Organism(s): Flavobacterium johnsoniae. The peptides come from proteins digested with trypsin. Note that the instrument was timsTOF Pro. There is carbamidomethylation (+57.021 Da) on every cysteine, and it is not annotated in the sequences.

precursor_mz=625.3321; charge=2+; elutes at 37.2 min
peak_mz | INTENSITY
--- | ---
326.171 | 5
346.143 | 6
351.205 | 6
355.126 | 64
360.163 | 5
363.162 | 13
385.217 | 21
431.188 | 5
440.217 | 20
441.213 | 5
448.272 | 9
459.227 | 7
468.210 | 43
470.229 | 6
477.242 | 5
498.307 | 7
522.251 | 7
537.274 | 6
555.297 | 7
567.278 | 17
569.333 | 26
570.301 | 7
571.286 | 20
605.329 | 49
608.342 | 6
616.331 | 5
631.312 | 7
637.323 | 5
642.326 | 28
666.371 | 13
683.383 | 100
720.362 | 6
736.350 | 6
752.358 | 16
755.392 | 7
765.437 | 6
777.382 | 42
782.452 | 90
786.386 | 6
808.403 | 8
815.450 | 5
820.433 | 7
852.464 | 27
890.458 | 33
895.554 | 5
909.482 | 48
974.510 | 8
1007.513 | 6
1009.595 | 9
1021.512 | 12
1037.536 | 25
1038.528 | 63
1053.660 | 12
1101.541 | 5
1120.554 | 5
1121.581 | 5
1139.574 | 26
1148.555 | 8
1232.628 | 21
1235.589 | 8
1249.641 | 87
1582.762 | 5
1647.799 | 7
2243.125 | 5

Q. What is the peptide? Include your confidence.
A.
1. [-17.0265]-QENLVNAITHK (99%)

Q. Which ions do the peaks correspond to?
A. 355.13 b3; 385.22 y3; 440.22 a4; 448.27 y8^2+; 468.21 b4; 498.31 y4; 567.28 b5; 616.33 prec-H2O^2+; 683.38 y6; 752.36 b7; 782.45 y7

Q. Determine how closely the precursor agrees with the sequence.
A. By calculation the m/z is 625.3304, which means an error of +2.7 ppm.

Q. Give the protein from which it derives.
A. Putative cysteine ligase BshC (bshC, A5F9Z4), residues 398 to 408.